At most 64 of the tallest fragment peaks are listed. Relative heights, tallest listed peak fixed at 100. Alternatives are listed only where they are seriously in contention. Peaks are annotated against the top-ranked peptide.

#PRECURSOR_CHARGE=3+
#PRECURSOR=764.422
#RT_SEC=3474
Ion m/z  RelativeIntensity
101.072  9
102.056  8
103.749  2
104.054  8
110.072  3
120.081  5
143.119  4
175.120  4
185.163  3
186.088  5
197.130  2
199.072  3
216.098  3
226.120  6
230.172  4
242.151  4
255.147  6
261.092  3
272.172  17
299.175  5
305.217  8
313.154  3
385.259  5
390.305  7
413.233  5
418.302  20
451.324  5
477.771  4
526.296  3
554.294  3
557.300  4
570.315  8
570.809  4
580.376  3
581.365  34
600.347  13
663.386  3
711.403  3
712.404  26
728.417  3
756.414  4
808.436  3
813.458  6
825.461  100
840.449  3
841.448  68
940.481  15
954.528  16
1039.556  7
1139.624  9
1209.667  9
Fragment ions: y1 at 175.120, y2 at 272.172, y3 at 385.259, y5 at 600.347, y6 at 728.417, y7 at 825.461, y7²⁺ at 413.233, y8 at 940.481, y9 at 1039.556, y11 at 1209.667, b1 at 418.302, b2 at 581.365, b3 at 712.404, b4 at 841.448, b5 at 954.528, b7 at 1139.624, y2-NH3 at 255.147, y7-NH3 at 808.436, a1 at 390.305, a4 at 813.458, internal QG at 186.088, internal QS at 216.098, internal PQ at 226.120, internal LQ at 242.151, internal ME at 261.092, internal LQG at 299.175, internal PQS at 313.154, internal PQSQL at 554.294, Q immonium at 101.072, E immonium at 102.056, M immonium at 104.054, whole tag at 305.217
Rank 1: [+304.2071]-IYMELQGLVDPQSQLPR (confidence 99%)
Modified residues: a TMTpro tag on the N-terminus; Molecular formula: C96[13C]7H168N24[15N]2O30S; Monoisotopic mass: 2290.2316 Da; Intensity explained: 86%; Backbone bonds with an ion: 15 of 16; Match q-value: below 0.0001; Neutral mass: 2290.244 Da; Residues the ladder does not order: S13-Q14

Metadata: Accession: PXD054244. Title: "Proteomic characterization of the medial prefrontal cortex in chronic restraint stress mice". Origin (species): Mus musculus. Conditions of this sample: material: medial prefrontal cortex. Cleaved with trypsin. Instrument = Orbitrap Fusion Lumos.